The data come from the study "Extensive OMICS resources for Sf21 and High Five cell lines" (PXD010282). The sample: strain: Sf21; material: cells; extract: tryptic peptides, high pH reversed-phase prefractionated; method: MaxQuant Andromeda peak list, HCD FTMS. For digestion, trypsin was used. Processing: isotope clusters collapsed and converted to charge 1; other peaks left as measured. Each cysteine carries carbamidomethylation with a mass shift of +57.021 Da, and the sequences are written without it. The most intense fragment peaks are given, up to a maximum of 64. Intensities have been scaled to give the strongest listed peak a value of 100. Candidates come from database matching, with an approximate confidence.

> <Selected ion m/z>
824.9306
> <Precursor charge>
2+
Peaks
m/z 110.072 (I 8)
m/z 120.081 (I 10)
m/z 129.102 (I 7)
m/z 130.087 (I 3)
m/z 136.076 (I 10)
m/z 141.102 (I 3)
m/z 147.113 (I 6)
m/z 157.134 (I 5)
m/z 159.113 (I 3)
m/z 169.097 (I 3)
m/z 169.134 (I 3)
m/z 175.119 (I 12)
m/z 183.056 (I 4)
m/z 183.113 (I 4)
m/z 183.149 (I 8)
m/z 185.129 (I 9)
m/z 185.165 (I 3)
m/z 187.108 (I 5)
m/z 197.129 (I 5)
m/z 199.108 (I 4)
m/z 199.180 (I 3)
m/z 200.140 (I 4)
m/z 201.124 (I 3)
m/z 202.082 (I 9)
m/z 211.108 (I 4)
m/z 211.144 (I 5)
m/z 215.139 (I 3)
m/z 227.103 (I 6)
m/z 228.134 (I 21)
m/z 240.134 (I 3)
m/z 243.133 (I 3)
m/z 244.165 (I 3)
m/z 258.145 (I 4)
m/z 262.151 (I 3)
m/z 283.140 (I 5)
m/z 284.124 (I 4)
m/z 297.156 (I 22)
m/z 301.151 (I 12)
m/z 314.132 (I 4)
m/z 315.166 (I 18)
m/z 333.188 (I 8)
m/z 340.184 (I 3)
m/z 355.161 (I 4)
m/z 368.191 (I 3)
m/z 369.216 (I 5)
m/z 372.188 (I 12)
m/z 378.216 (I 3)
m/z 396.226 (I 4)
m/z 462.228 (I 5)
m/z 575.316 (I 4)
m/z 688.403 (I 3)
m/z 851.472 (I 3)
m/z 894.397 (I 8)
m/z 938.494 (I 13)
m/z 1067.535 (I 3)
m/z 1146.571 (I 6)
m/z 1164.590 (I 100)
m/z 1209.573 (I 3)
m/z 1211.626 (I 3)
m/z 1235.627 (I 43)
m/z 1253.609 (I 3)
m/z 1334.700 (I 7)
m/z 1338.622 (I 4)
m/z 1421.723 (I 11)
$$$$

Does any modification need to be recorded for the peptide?
None.

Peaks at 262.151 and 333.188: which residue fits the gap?
They sit 71.037 apart, and that matches alanine (A) (residue mass 71.037).

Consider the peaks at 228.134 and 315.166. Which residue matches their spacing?
The residue mass of serine (S) is 87.032, which matches the gap of 87.032.

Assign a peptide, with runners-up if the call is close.
  INSVAPESYLLEASR (99%)

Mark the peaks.
136.076 = Imm-Y | 141.102 = int(AP-CO) | 159.113 = int(SV-CO) | 169.097 = int(AP) | 175.119 = y1 | 187.108 = int(SV) | 199.108 = int(PE-CO) | 200.140 = a2 | 202.082 = int(NS) | 211.108 = b2-NH3 | 215.139 = int(LE-CO) | 227.103 = int(PE) | 228.134 = b2 | 240.134 = int(SVA-H2O) | 243.133 = int(LE) | 258.145 = int(SVA) | 262.151 = y2 | 283.140 = int(NSV-H2O) | 297.156 = b3-H2O | 301.151 = int(NSV) | 314.132 = int(PES) | 315.166 = b3 | 333.188 = y3 | 372.188 = int(NSVA) | 396.226 = b4-H2O | 462.228 = y4 | 575.316 = y5 | 688.403 = y6 | 938.494 = y8 | 1067.535 = y9 | 1146.571 = y10-H2O | 1164.590 = y10 | 1235.627 = y11 | 1334.700 = y12 | 1421.723 = y13

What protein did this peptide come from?
Vacuolar protein sorting-associated protein 16 homolog (LOC118270078, A0A9R0F7I5, Spodoptera frugiperda), residues 333 to 347 (other genes whose proteins hold it: 1).

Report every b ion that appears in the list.
b2 and b3.

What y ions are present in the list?
y1, y2, y3, y4, y5, y6, y8, y9, y10, y11, y12 and y13.

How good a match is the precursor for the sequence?
The calculated m/z is 824.9307, so the error is -0.1 ppm.